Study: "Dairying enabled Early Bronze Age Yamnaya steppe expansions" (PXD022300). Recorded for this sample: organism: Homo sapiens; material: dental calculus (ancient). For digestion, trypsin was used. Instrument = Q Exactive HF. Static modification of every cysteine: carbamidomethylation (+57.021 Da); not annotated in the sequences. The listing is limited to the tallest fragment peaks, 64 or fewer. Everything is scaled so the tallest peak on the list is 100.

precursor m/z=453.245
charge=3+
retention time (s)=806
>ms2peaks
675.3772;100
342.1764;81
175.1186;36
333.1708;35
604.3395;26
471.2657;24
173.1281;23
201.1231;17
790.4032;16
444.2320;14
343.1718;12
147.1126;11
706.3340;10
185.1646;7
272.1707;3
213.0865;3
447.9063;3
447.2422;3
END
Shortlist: {"RGEKPDASTQIR": "very strong"}
Calculated monoisotopic mass: 1356.7110 Da
Bond coverage: 6 of 11
Precursor neutral mass: 1356.713 Da
Identified fragments: y1 = 175.1186; internal PD = 213.0865; b6-H2O^2 = 333.1708; b6^2 = 342.1764; b3 = 343.1718; y8^2 = 444.2320; parent-H2O^3 = 447.2422; b4 = 471.2657; y5 = 604.3395; y6 = 675.3772; y7 = 790.4032